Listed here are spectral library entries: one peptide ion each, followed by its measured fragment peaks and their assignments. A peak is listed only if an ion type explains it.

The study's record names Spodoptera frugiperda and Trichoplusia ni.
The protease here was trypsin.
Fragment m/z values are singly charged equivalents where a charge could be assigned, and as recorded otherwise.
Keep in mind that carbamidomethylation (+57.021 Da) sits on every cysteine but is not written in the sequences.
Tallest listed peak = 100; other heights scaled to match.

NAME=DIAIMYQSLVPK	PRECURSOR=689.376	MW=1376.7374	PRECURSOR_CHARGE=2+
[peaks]
(129.102 9%) y1-H2O
(136.076 25%) imm Y
(147.113 11%) y1
(201.123 94%) a2
(229.118 86%) b2
(244.165 88%) y2
(292.129 7%) int YQ
(300.156 100%) b3
(343.234 10%) y3
(413.237 8%) b4
(834.474 34%) y7
(965.513 57%) y8
(1377.741 17%) precursor
//
Est. probability: 0.99

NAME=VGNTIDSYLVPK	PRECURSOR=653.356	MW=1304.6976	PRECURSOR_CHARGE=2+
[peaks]
(129.102 20%) a2
(136.076 7%) imm Y
(147.113 21%) y1
(157.097 13%) b2
(226.154 12%) y2-H2O
(244.166 100%) y2
(271.140 14%) b3
(343.236 18%) y3
(354.176 17%) b4-H2O
(372.186 10%) b4
(479.216 24%) int IDSY
(644.342 8%) precursor-H2O 2+
(706.411 8%) y6
(821.436 91%) y7
(934.514 49%) y8
(946.461 14%) b9-NH3
(1035.564 11%) y9
(1206.647 19%) y11
//
Est. probability: 0.99

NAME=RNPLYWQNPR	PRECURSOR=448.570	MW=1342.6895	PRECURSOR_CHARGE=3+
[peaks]
(136.076 68%) imm Y
(159.092 76%) imm W
(175.119 22%) y1
(255.145 16%) y2-NH3
(271.152 100%) b2
(386.215 34%) y3
(453.294 40%) a4
(481.289 79%) b4
(497.250 23%) y4-NH3
(514.274 70%) y4
(616.358 60%) a5
(644.352 88%) b5
(700.355 90%) y5
(863.418 71%) y6
//
Est. probability: 0.99

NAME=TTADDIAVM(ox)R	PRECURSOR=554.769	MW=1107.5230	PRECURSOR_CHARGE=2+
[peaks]
(145.097 3%) int TA-CO
(159.077 4%) int AD-CO
(173.092 4%) int TA
(175.107 48%) a2
(185.092 36%) b2-H2O
(187.071 3%) int AD
(203.103 31%) b2
(229.118 3%) int DI
(256.130 11%) b3-H2O
(322.154 5%) y2
(357.224 4%) y3-CH4SO
(421.222 11%) y3
(428.261 22%) y4-CH4SO
(492.258 37%) y4
(504.189 3%) b5
(541.348 12%) y5-CH4SO
(605.348 16%) y5
(720.372 19%) y6
(835.397 49%) y7
(842.437 87%) y8-CH4SO
(888.430 3%) y8-H2O
(906.434 100%) y8
//
Est. probability: 0.99

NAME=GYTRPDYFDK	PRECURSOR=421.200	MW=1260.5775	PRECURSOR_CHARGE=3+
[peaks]
(120.081 15%) imm F
(129.102 10%) y1-H2O
(130.086 9%) y1-NH3
(136.076 100%) imm Y
(147.113 12%) y1
(193.098 48%) a2
(221.093 2%) b2
(258.156 5%) int TR
(262.140 12%) y2
(409.208 2%) y3
(572.276 6%) y4
(784.344 7%) y6
(1041.503 44%) y8
//
Est. probability: 0.99

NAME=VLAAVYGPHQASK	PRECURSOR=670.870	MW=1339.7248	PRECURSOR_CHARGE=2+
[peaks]
(129.102 3%) y1-H2O
(185.165 36%) a2
(213.160 42%) b2
(242.150 5%) int AAV
(256.166 4%) int LAA
(284.197 32%) b3
(327.240 8%) a4
(355.233 25%) b4
(493.761 7%) y9 2+
(529.280 4%) y10 2+
(564.804 7%) y11 2+
(570.299 5%) y5
(667.357 22%) y6
(724.375 62%) y7
(887.440 100%) y8
(986.505 45%) y9
(1057.551 25%) y10
(1128.580 56%) y11
//
Est. probability: 0.99